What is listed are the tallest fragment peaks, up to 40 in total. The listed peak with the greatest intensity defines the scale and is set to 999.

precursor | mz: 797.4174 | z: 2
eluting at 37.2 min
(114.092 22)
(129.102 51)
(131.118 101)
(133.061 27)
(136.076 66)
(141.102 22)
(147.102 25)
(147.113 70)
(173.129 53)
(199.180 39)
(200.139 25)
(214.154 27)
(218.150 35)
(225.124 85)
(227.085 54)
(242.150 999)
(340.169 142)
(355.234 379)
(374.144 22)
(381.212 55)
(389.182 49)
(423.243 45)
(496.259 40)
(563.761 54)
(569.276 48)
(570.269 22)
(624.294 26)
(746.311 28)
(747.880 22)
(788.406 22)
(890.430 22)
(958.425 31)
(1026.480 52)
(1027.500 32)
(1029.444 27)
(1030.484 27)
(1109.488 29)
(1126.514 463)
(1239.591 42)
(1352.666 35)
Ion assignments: 147.11 -> y1, 381.21 -> y3, 624.29 -> y5, 958.43 -> y8, 1126.51 -> y10, 563.76 -> y10^2+, 1239.59 -> y11, 1352.67 -> y12, 242.15 -> b2, 355.23 -> b3, 129.10 -> y1-H2O, 1109.49 -> y10-NH3, 225.12 -> b2-NH3, 214.15 -> a2, 788.41 -> prec-H2O^2+, 136.08 -> immonium Y
Possible peptides:
#1 LQIIPAGNYNEAYK (0.98)
Modified residues: none
Calculated monoisotopic mass: 1592.8199 Da
Error: +0.2 ppm
Backbone bonds with an ion: 7 of 13
Observed mass: 1592.820 Da

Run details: enzyme=trypsin. Fragmentation was carried out by HCD, with Q Exactive HF as the instrument.